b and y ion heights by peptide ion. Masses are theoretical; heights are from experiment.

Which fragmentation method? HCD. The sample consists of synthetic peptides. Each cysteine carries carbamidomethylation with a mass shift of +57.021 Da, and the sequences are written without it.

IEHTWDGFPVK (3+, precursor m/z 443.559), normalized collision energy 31
147.113 | 413 y1
172.121 | 142 y3++
190.600 | 3 b3++
243.134 | 27 b2
245.655 | 12 y4++
246.181 | 172 y2
334.164 | 34 b5++
343.234 | 999 y3
380.193 | 146 b3
391.677 | 34 b6++
420.188 | 35 b7++
481.241 | 111 b4
490.302 | 92 y4
493.722 | 7 b8++
543.772 | 61 y9++
547.324 | 301 y5
608.293 | 52 y10++
662.351 | 254 y6
667.320 | 26 b5
782.347 | 35 b6
839.368 | 178 b7
848.430 | 104 y7
949.478 | 153 y8
986.437 | 54 b8

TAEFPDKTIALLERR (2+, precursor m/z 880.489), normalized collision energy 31
173.092 | 466 b2
175.119 | 562 y1
302.135 | 646 b3
331.220 | 239 y2
550.351 | 999 y9++
607.864 | 55 y10++
656.391 | 474 y11++
729.925 | 379 y12++
757.468 | 73 y6
794.446 | 102 y13++
829.965 | 68 y14++
890.425 | 46 b8

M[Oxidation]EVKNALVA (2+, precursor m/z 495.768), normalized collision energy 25
189.123 | 464 y2
277.085 | 51 b2
345.168 | 114 b6++
376.154 | 76 b3
401.710 | 318 b7++
451.244 | 211 b8++
615.382 | 49 y6
689.329 | 256 b6
714.451 | 71 y7
802.413 | 999 b7
901.481 | 26 b8

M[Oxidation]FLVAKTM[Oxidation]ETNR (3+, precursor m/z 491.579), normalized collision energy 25
175.119 | 36 y1
289.162 | 8 y2
295.111 | 235 b2
384.171 | 24 y6++
390.210 | 26 y3
408.195 | 224 b3
448.219 | 117 y7++
477.743 | 14 b8++
483.737 | 541 y8++
507.264 | 18 b4
519.252 | 20 y4
533.271 | 999 y9++
542.264 | 7 b9++
578.301 | 9 b5
589.814 | 983 y10++
649.810 | 24 b11++
663.348 | 237 y11++
666.288 | 36 y5
767.335 | 110 y6
895.430 | 30 y7
966.467 | 37 y8

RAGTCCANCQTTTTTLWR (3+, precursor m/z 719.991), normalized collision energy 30
175.119 | 331 y1
361.198 | 109 y2
389.160 | 89 b7++
446.182 | 79 b8++
474.282 | 84 y3
526.197 | 490 b9++
546.245 | 280 b5
575.330 | 245 y4
634.309 | 74 y10++
640.750 | 212 b11++
676.378 | 386 y5
706.276 | 241 b6
777.313 | 329 b7
878.473 | 835 y7
891.356 | 716 b8
979.521 | 999 y8
1051.387 | 102 b9
1107.579 | 294 y9
1179.445 | 96 b10
1267.610 | 88 y10

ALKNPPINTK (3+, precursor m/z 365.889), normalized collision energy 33
147.113 | 280 y1
185.128 | 123 b2
248.160 | 417 y2
262.663 | 21 b5++
286.674 | 106 y5++
313.223 | 137 b3
335.200 | 186 y6++
362.203 | 698 y3
392.222 | 21 y7++
427.266 | 999 b4
456.269 | 31 y8++
475.287 | 396 y4
524.319 | 168 b5
572.340 | 834 y5
669.393 | 753 y6
783.436 | 134 y7

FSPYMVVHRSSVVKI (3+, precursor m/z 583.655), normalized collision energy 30
132.102 | 170 y1
235.108 | 390 b2
260.197 | 290 y2
512.817 | 70 y9++
562.351 | 326 y10++
627.871 | 437 y11++
709.403 | 361 y12++
757.929 | 999 y13++
801.445 | 204 y14++
925.558 | 67 y8

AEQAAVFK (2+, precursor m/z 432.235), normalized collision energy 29
147.113 | 307 y1
201.087 | 733 b2
232.647 | 10 y4++
294.181 | 999 y2
329.146 | 135 b3
332.195 | 39 y6++
393.250 | 327 y3
400.183 | 40 b4
464.287 | 379 y4
471.220 | 27 b5
535.324 | 762 y5
663.382 | 959 y6
792.425 | 132 y7

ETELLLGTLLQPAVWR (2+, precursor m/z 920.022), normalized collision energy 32
175.119 | 137 y1
231.098 | 140 b2
360.140 | 315 b3
361.198 | 157 y2
460.267 | 49 y3
473.224 | 257 b4
531.304 | 16 y4
586.308 | 162 b5
627.372 | 22 y11++
628.357 | 685 y5
699.392 | 50 b6
756.414 | 318 b7
756.415 | 318 y6
857.461 | 40 b8
869.499 | 431 y7
982.583 | 219 y8
1083.630 | 242 b10
1083.631 | 242 y9
1140.652 | 999 y10
1253.736 | 593 y11
1366.821 | 184 y12
1479.905 | 29 y13